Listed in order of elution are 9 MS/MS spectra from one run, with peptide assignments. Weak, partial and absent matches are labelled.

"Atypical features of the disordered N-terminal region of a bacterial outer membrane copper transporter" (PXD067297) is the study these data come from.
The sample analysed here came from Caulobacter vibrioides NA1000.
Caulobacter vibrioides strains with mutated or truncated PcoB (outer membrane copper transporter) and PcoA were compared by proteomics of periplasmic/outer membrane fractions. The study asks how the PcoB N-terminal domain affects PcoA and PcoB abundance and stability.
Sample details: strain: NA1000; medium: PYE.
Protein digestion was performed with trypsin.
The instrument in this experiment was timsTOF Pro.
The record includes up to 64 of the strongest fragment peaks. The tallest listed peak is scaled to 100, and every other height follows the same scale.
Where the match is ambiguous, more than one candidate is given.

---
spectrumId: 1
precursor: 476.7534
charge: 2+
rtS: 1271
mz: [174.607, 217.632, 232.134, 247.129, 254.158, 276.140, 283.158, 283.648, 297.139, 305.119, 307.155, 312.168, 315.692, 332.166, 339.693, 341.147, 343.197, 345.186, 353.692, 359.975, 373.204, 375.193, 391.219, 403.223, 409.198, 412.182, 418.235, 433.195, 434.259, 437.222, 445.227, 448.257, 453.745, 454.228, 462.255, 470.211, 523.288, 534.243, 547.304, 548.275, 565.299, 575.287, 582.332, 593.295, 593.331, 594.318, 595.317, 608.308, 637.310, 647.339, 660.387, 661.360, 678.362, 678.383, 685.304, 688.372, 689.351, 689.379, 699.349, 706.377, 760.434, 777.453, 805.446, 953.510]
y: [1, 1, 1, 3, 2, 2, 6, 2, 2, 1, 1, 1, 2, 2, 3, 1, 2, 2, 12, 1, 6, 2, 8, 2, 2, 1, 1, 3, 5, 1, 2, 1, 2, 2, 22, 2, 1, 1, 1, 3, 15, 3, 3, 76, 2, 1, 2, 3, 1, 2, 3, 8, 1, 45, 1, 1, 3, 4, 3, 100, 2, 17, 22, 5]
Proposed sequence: RPHAMLVE
Reliability: 0.98
Elemental formula: C41H69N13O11S
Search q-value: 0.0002
Organism: Caulobacter vibrioides
Peak identities: 247.129: y2, 699.349: y6, 254.158: b2, 391.219: b3, 462.255: b4, 593.295: b5, 706.377: b6, 353.692: b6(2+), 805.446: b7, 403.223: b7(2+), 373.204: b3-H2O, 445.227: b4-NH3, 575.287: b5-H2O, 688.372: b6-H2O, 689.351: b6-NH3, 345.186: b6-NH3(2+), 434.259: a4, 565.299: a5, 678.383: a6, 777.453: a7

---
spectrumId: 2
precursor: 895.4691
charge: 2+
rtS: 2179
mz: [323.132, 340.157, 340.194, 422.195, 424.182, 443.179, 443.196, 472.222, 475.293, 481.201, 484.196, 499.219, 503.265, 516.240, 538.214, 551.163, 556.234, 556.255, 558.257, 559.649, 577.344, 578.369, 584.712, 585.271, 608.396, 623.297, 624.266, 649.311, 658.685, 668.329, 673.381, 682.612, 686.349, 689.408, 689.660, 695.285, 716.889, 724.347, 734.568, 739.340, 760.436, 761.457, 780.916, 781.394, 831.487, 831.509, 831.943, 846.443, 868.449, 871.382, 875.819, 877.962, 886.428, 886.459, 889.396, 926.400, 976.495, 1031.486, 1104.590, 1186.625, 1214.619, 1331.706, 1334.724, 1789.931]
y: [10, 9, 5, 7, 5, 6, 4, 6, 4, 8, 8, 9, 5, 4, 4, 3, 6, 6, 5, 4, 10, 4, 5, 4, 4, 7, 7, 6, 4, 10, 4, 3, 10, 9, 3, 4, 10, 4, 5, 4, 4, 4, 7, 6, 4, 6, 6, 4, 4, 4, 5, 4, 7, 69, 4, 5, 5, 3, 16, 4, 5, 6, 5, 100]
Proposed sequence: QTQTGGLSDAAALTNTLK
Reliability: 0.99
Elemental formula: C74H128N22O29
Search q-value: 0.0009
Organism: Caulobacter vibrioides
Peak identities: 475.293: y4, 689.408: y6, 831.487: y8, 1104.590: y11, 1331.706: y14, 716.889: y15(2+), 780.916: y16(2+), 516.240: b5, 686.349: b7, 1214.619: b13, 340.157: b3-H2O, 499.219: b5-NH3, 556.234: b6-NH3, 668.329: b7-H2O, 871.382: b9-NH3, 886.459: prec-H2O(2+), 1789.931: prec

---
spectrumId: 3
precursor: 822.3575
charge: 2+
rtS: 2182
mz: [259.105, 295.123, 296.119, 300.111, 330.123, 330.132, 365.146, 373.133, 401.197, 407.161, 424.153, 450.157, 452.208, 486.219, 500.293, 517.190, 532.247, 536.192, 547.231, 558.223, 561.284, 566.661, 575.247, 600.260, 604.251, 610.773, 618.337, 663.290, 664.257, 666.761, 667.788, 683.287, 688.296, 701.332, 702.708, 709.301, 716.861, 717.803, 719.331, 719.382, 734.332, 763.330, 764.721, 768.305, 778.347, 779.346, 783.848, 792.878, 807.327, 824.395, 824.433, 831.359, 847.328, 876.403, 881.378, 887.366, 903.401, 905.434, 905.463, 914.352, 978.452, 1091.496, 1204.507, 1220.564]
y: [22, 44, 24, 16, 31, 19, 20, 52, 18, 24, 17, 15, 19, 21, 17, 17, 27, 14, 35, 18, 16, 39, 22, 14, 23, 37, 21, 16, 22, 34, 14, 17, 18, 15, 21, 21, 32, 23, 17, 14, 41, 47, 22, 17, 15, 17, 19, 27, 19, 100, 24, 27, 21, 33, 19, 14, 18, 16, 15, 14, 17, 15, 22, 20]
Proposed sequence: EEAVGGGYLTNEEFE
Reliability: 0.85
Also possible: none of these (confidence 0.15)
Elemental formula: C71H102N16O29
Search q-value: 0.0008
Organism: Caulobacter vibrioides
Peak identities: 768.305: y6, 881.378: y7, 330.132: b3, 486.219: b5, 600.260: b7, 763.330: b8, 876.403: b9, 1091.496: b11, 1220.564: b12

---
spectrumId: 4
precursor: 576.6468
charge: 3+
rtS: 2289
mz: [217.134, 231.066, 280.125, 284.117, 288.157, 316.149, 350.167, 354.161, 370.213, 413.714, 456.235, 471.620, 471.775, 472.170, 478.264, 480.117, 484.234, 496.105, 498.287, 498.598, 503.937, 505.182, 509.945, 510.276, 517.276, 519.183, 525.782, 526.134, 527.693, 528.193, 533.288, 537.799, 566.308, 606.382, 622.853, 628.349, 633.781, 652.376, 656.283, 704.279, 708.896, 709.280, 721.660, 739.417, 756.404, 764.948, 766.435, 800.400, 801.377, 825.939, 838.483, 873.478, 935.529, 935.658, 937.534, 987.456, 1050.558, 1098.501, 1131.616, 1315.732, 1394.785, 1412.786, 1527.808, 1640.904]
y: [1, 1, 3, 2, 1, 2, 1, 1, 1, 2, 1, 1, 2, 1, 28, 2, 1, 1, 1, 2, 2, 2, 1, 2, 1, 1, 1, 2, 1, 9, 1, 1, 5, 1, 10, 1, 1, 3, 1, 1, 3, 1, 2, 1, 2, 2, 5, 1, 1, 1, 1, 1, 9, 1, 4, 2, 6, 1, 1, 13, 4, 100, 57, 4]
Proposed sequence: SLDPAIVRPVSDPFSK
Reliability: 0.90
Elemental formula: C78H126N20O24
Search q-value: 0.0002
Organism: Caulobacter vibrioides
Peak identities: 478.264: y4, 1131.616: y10, 566.308: y10(2+), 622.853: y11(2+), 1315.732: y12, 1412.786: y13, 1527.808: y14, 509.945: y14(3+), 1640.904: y15, 316.149: b3, 484.234: b5, 1394.785: y13-H2O, 288.157: a3, 510.276: y14(3+) iso1

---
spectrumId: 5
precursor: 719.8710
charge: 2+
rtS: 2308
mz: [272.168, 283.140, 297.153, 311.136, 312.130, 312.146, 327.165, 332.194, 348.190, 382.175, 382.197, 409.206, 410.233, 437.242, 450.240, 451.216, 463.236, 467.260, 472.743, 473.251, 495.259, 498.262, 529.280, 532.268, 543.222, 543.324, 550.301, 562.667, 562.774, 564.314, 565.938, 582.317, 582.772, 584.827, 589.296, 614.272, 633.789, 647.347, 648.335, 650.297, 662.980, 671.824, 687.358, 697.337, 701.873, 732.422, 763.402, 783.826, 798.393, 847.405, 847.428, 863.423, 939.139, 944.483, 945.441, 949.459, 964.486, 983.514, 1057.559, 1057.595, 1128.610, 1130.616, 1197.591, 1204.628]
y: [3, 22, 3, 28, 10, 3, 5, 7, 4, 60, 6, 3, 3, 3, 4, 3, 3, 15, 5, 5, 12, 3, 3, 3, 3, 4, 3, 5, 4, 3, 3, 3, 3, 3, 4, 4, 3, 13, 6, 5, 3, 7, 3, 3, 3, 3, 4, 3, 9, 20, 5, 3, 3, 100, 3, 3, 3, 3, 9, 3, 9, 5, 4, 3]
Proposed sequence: FYALPQ[+0.9840]APQQFK
Reliability: 0.90
Elemental formula: C70H99N15O18
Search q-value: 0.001
Organism: Caulobacter vibrioides
Peak identities: 550.301: y4, 647.347: y5, 847.428: y7, 944.483: y8, 472.743: y8(2+), 1057.559: y9, 529.280: y9(2+), 1128.610: y10, 311.136: b2, 382.175: b3, 495.259: b4, 283.140: a2, 467.260: a4, 297.153: int(APQ), 348.190: int(YAL)

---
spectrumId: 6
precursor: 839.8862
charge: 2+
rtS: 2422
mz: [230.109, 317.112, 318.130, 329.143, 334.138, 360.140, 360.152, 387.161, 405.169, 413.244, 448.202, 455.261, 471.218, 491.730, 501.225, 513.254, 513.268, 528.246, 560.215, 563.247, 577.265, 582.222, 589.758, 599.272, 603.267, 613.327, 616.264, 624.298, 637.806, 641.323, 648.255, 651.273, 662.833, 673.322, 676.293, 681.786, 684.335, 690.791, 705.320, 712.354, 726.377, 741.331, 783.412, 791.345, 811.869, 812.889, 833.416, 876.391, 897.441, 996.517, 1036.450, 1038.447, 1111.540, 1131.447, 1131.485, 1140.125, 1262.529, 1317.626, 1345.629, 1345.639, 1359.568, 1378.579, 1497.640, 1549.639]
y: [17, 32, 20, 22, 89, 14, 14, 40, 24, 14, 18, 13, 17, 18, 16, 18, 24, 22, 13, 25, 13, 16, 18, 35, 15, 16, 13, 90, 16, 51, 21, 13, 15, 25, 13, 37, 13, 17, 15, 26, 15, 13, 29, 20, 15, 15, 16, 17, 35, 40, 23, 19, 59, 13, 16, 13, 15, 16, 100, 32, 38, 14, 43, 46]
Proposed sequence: LGGDVAQAANVDYAWE
Reliability: 0.99
Elemental formula: C74H107N19O26
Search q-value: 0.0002
Organism: Caulobacter vibrioides
Peak identities: 334.138: y2, 405.169: y3, 1038.447: y9, 513.268: b6, 641.323: b7, 712.354: b8, 783.412: b9, 897.441: b10, 996.517: b11, 1111.540: b12, 1345.639: b14, 387.161: y3-H2O, 624.298: b7-NH3, 613.327: a7, 329.143: int(NVD)

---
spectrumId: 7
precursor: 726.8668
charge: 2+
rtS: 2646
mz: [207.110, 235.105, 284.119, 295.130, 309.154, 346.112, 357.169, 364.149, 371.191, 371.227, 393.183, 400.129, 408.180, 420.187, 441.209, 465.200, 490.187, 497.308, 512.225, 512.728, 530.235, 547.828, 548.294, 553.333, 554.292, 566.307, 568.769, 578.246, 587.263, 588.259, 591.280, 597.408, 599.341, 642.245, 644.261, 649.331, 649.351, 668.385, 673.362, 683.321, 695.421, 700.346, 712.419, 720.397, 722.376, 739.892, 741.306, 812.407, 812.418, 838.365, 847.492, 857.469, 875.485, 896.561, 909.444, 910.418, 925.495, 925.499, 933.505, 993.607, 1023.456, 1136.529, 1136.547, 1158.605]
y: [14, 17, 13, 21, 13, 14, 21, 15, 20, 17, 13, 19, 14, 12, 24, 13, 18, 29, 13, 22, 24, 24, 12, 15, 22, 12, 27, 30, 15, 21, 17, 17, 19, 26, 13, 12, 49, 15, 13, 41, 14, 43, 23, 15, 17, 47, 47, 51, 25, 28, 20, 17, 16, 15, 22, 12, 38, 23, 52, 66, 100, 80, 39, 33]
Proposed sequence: EKLIDIYGPEFE
Reliability: 0.60
Also possible: none of these (confidence 0.40)
Peak identities: 295.130: y2, 578.246: y5, 741.306: y6, 371.227: b3, 599.341: b5, 712.419: b6, 875.485: b7, 1158.605: b10, 857.469: b7-H2O, 847.492: a7

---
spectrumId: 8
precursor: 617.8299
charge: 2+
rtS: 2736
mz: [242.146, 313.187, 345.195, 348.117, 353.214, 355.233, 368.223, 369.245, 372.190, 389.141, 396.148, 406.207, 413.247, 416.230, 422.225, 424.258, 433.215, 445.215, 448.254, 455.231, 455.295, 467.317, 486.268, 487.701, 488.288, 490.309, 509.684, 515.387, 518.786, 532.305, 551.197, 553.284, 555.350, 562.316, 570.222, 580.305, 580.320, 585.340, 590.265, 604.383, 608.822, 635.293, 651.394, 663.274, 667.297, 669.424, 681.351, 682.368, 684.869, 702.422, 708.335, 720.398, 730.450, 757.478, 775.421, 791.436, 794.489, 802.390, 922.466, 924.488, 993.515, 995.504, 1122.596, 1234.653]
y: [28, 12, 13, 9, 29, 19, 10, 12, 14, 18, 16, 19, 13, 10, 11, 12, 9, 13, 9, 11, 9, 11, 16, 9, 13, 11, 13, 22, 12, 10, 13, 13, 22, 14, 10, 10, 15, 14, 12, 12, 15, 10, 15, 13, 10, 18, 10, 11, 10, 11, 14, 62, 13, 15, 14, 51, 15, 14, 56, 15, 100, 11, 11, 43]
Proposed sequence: AGLAMATMDIIK
Reliability: 0.90
Elemental formula: C53H95N13O16S2
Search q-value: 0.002
Organism: Caulobacter vibrioides
Peak identities: 720.398: y6, 791.436: y7, 922.466: y8, 993.515: y9, 313.187: b4, 608.822: prec-H2O(2+), 1234.653: prec

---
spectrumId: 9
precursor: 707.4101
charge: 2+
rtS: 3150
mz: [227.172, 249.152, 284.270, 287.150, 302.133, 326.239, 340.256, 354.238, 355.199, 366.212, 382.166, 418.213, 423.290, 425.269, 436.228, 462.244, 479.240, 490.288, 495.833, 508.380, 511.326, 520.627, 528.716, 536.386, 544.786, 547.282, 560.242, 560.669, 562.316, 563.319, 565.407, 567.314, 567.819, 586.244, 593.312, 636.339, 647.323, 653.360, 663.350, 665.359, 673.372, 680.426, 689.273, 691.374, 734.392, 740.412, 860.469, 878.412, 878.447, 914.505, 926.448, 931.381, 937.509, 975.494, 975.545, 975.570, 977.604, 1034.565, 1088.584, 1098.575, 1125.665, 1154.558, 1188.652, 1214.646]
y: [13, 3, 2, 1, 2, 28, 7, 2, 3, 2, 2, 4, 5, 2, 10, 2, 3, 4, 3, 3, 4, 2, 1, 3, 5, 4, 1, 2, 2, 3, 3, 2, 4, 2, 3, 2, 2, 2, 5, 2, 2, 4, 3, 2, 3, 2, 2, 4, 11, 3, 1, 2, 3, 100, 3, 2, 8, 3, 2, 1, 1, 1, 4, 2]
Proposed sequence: LLVLPGSANLFGGR
Reliability: 0.99
Elemental formula: C65H108N18O17
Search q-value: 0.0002
Organism: Caulobacter vibrioides
Peak identities: 436.228: y4, 663.350: y6, 734.392: y7, 878.447: y9, 975.494: y10, 1088.584: y11, 544.786: y11(2+), 227.172: b2, 326.239: b3, 536.386: b5, 680.426: b7, 1125.665: b11, 479.240: y10-H2O(2+), 508.380: a5, 423.290: int(LVLP)